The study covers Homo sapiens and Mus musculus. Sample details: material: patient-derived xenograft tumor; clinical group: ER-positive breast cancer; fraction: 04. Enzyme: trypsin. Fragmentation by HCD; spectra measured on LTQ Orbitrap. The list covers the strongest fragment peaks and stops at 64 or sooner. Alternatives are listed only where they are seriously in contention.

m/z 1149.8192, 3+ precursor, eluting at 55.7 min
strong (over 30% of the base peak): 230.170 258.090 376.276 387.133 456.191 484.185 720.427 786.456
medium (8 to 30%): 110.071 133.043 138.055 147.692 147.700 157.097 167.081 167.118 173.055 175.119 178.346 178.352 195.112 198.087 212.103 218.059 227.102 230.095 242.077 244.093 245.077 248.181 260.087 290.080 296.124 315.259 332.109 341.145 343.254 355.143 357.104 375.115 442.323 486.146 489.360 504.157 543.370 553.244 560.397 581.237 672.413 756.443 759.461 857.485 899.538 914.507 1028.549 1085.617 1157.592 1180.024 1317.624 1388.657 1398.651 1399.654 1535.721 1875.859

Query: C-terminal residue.
Lysine, symbol K.

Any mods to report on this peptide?
Yes. Reportable: carbamidomethylation on C8, carbamidomethylation on C14, carbamidomethylation on C21, carbamidomethylation on C26 and a TMT 6/10/11-plex tag on K29.

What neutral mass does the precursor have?
Evaluating 3 × (m/z − 1.00728) gives 3446.436 Da.

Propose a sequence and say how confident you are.
DGSDELGC[Carbamidomethyl]ASPPPC[Carbamidomethyl]EPNEFAC[Carbamidomethyl]ENGHC[Carbamidomethyl]ALK[TMT6plex] (near certain)

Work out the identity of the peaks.
m/z 110.071: Imm-H
m/z 133.043: Imm-C(cam)
m/z 173.055: b2
m/z 230.170: tag ion
m/z 242.077: b3-H2O
m/z 260.087: b3
m/z 332.109: SDE internal
m/z 341.145: EPN internal
m/z 355.143: PPC[Carbamidomethyl] internal
m/z 357.104: b4-H2O
m/z 375.115: b4
m/z 376.276: y1
m/z 387.133: PC[Carbamidomethyl]E internal
m/z 484.185: PPC[Carbamidomethyl]E internal
m/z 486.146: b5-H2O
m/z 489.360: y2
m/z 504.157: b5
m/z 543.370: y3-NH3
m/z 560.397: y3
m/z 581.237: PPPC[Carbamidomethyl]E internal
m/z 720.427: y4
m/z 857.485: y5
m/z 914.507: y6
m/z 1028.549: y7
m/z 1157.592: y8
m/z 1180.024: y18^2+
m/z 1317.624: y9
m/z 1388.657: y10
m/z 1535.721: y11
m/z 1875.859: y14

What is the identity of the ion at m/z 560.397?
m/z 560.397 is identified as y3, representing the last 3 residues (ALK), charge 1+.

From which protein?
Basement membrane-specific heparan sulfate proteoglycan core protein (Hspg2, Q05793, Mus musculus), residues 312 to 340.

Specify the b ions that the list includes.
b2, b3, b4 and b5.

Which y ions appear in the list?
y1, y2, y3, y4, y5, y6, y7, y8, y9, y10, y11, y14 and y18.